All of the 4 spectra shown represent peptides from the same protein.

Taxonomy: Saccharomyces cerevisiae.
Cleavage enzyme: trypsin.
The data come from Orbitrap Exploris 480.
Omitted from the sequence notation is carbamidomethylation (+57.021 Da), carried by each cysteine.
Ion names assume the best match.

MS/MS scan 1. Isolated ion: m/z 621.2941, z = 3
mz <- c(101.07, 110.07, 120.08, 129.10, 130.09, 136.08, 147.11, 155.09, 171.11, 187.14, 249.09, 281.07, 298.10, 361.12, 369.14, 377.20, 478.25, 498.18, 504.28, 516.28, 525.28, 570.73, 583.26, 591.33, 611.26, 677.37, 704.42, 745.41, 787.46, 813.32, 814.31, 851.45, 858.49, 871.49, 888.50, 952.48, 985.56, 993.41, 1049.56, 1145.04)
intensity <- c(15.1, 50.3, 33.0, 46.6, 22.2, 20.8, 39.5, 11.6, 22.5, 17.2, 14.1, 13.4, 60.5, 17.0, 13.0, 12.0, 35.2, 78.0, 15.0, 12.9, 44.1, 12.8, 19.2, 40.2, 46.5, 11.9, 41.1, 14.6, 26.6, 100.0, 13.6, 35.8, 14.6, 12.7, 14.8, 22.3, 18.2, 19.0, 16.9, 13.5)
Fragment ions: y1 +K = 147.11, y3 +TE = 377.20, y4 +T = 478.25, y5 +L = 591.33, y6 +L = 704.42, y7 +M[Oxidation] = 851.45, y8 +T = 952.48, y9 +P = 1049.56, y9++ = 525.28, b2 +HC = 298.10, b3 +A = 369.14, b4 +E = 498.18, b5 +I = 611.26, b7 +SD = 813.32, y1-H2O = 129.10, y1-NH3 = 130.09, y7-CH4SO = 787.46, y8-CH4SO = 888.50, y9-CH4SO = 985.56, y9-H2O++ = 516.28, b9-H2O = 993.41, b10-H2O++ = 570.73, a5 = 583.26, internal-TM[Oxidation] = 249.09, internal-CAE = 361.12, Imm-H = 110.07
ID: HCAEISDPTM[Oxidation]LLTTEK
Chance of being right: 0.99

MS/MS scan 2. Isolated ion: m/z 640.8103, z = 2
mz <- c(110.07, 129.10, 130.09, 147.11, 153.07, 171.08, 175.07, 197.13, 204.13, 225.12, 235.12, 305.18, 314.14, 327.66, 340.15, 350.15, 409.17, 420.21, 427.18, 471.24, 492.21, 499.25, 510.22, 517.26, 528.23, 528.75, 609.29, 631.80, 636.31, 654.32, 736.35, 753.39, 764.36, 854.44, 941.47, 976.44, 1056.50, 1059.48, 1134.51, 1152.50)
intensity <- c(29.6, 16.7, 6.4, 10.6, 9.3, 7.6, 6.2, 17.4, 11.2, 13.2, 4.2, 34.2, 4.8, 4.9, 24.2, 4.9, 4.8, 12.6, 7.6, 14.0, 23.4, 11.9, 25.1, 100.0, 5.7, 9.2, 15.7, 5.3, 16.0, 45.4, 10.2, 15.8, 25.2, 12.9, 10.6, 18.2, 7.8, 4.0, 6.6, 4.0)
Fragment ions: y1 +K = 147.11, y2 +G = 204.13, y3 +T = 305.18, y4 +D = 420.21, y5 +P = 517.26, y6 +H = 654.32, y6++ = 327.66, y7 +V = 753.39, y8 +T = 854.44, y9 +S = 941.47, y9++ = 471.24, y10 +D = 1056.50, y10++ = 528.75, b2 +[Gln->pyro-Glu]-QL = 225.12, b3 +D = 340.15, b4 +S = 427.18, b5 +T = 528.23, b7 +VH = 764.36, b9 +PD = 976.44, b11 +TG = 1134.51, y1-H2O = 129.10, y1-NH3 = 130.09, y5-H2O = 499.25, y6-H2O = 636.31, b4-H2O = 409.17, b5-H2O = 510.22, b6-H2O = 609.29, b10-H2O = 1059.48, a2 = 197.13, precursor-H2O++ = 631.80, internal-HP = 235.12, internal-PDT = 314.14, internal-HPD = 350.15, Imm-H = 110.07
ID: [Gln->pyro-Glu]-QLDSTVHPDTGK
Chance of being right: 0.99

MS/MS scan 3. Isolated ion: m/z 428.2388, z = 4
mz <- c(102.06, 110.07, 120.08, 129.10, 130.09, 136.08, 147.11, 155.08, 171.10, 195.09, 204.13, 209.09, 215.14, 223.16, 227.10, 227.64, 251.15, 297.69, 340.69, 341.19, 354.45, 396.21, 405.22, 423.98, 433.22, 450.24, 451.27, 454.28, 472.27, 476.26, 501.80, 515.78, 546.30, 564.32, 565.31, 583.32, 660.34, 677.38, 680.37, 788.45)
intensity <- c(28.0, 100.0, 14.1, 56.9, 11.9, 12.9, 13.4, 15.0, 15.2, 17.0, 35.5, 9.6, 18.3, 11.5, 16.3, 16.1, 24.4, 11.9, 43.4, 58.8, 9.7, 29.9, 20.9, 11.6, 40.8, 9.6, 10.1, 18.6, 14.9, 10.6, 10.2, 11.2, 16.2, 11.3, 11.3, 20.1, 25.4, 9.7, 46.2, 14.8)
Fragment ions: y1 +K = 147.11, y2 +G = 204.13, y3 +H = 341.19, y3++ = 171.10, y4 +L = 454.28, y4++ = 227.64, y5 +E = 583.32, y6 +P = 680.37, y6++ = 340.69, y12+++ = 472.27, y12++++ = 354.45, b4 = 433.22, b5 +L = 546.30, b6 +N = 660.34, b7 +K = 788.45, b8++ +L = 451.27, b9++ +E = 515.78, b10++ +P = 564.32, y1-H2O = 129.10, y1-NH3 = 130.09, y5-H2O = 565.31, y7-H2O++ = 396.21, a2 = 155.08, a4 = 405.22, precursor-NH3++++ = 423.98, internal-HG = 195.09, internal-EP-H2O = 209.09, internal-IH-CO = 223.16, internal-EP = 227.10, internal-IH = 251.15, Imm-E = 102.06, Imm-H = 110.07
ID: [Gln->pyro-Glu]-QAIHLNKLEPELHGK
Chance of being right: 0.99

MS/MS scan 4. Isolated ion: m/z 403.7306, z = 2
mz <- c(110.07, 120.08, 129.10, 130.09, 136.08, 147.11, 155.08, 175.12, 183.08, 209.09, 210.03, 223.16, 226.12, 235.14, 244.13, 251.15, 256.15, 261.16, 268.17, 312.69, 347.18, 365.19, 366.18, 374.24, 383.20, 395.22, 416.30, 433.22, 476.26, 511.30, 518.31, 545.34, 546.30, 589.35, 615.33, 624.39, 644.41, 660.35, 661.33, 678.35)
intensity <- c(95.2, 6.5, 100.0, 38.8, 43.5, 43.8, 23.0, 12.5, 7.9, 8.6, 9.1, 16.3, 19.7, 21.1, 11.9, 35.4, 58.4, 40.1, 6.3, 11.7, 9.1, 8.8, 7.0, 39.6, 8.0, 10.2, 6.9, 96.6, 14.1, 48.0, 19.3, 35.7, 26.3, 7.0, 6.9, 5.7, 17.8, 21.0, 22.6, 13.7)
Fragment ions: y1 +K = 147.11, y2 +N = 261.16, y3 +L = 374.24, y4 +H = 511.30, y4++ = 256.15, y5 +I = 624.39, y5++ = 312.69, b2 +[Gln->pyro-Glu]-QA = 183.08, b4 +IH = 433.22, b5 +L = 546.30, b6 +N = 660.35, y1-H2O = 129.10, y1-NH3 = 130.09, y2-NH3 = 244.13, a2 = 155.08, a3 = 268.17, a5 = 518.31, precursor-NH3++ = 395.22, internal-IH-CO = 223.16, internal-IH = 251.15, internal-HLN = 365.19, Imm-H = 110.07
ID: [Gln->pyro-Glu]-QAIHLNK
Chance of being right: 0.99

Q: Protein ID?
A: Sideroflexin FSF1 (FSF1, Q12029).

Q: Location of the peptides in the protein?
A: HCAEISDPTMLLTTEK (27-42), QLDSTVHPDTGK (72-83), QAIHLNK (296-302), QAIHLNKLEPELHGK (296-310).

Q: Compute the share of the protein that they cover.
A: Of the 327 residues in the protein, the peptides cover 43, or 13%.